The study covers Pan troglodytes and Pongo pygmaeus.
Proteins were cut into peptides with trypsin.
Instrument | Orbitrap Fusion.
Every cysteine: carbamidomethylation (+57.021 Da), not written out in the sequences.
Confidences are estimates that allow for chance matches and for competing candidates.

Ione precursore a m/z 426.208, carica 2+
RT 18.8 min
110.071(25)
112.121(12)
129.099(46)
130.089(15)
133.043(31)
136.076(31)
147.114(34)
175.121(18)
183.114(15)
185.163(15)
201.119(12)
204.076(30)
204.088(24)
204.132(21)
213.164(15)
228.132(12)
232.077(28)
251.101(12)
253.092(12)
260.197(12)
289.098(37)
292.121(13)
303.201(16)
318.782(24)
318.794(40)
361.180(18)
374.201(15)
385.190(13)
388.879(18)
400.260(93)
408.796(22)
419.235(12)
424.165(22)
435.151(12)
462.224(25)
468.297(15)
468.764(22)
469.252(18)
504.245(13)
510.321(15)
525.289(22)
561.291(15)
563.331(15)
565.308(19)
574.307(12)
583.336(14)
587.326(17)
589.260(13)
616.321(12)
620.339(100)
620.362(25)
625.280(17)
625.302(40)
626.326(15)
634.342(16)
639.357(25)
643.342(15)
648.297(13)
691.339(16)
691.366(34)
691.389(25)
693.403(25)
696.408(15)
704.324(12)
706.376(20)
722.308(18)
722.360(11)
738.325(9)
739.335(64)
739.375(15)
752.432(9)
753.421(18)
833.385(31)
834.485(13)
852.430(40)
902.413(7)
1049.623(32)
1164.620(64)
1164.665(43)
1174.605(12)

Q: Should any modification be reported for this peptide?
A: No.

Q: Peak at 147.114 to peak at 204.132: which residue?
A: The peaks are 57.018 apart, matching glycine (G) with residue mass 57.021.

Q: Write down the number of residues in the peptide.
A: Its length is 8 residues.

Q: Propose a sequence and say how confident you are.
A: CAGYPVGK (99%)

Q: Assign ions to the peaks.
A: y1 (147.114), y2 (204.132), y3 (303.201), y4 (400.260), y6 (620.339), y7 (691.366), b2 (232.077), b3 (289.098), y1-NH3 (130.089), a1 (133.043), a2 (204.076), imm Y (136.076)

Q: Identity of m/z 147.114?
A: The signal at m/z 147.114 is annotated y1: the last residue (K), charge 1+.

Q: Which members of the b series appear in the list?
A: b2 and b3.

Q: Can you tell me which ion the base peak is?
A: Ion y6 is the peak at m/z 620.339: the last 6 residues (GYPVGK), charge 1+.

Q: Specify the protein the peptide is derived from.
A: Acrosin (A0A2I3SY85, Pan troglodytes), residues 225 to 232 (other genes whose proteins hold it: 1).